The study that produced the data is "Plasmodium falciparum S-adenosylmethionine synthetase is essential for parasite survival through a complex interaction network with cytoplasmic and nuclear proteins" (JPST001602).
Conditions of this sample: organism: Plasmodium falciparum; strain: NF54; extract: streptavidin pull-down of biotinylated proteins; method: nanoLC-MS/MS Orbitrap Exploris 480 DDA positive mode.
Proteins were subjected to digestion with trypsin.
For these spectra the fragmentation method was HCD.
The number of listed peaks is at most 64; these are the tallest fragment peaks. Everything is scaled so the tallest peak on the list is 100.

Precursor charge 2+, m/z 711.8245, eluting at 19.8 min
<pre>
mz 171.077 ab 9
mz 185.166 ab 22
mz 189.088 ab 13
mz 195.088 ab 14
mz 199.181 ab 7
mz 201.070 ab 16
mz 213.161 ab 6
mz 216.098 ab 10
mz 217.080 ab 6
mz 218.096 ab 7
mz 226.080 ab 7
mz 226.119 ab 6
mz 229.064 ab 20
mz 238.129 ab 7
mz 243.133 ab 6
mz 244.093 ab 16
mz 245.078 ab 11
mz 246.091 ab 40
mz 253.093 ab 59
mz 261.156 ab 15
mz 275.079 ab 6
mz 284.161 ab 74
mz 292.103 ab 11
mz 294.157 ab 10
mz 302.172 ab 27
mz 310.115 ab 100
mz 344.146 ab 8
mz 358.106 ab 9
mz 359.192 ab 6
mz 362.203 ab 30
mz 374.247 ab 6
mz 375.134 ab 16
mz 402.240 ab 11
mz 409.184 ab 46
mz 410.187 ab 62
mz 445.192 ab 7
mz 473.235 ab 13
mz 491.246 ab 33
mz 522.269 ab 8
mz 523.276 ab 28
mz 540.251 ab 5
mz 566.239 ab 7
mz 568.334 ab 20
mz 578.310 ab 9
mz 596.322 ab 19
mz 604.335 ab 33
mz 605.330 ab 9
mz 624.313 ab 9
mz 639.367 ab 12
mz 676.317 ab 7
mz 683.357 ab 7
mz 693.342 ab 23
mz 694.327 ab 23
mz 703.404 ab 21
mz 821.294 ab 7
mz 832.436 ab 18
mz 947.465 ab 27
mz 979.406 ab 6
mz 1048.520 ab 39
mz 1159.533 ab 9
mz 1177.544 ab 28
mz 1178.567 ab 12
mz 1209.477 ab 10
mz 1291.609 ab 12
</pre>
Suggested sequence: MNETDEVIETNK - almost certain
Modifications: none
Precursor mass error: +0.0 ppm
Share of listed intensity explained: 33%
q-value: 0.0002
Neutral mass: 1421.634 Da
Residues whose order the peaks leave open: N11-K12
Annotated peaks: a2 at 218.096 | b2-17 at 229.064 | b2 at 246.091 | y2 at 261.156 | DEV internal at 344.146 | b3-17 at 358.106 | y3 at 362.203 | b3 at 375.134 | TDEV internal at 445.192 | y4-18 at 473.235 | y4 at 491.246 | y5 at 604.335 | y6 at 703.404 | y7 at 832.436 | y8 at 947.465 | y9 at 1048.520 | y10-18 at 1159.533 | y10 at 1177.544 | y11 at 1291.609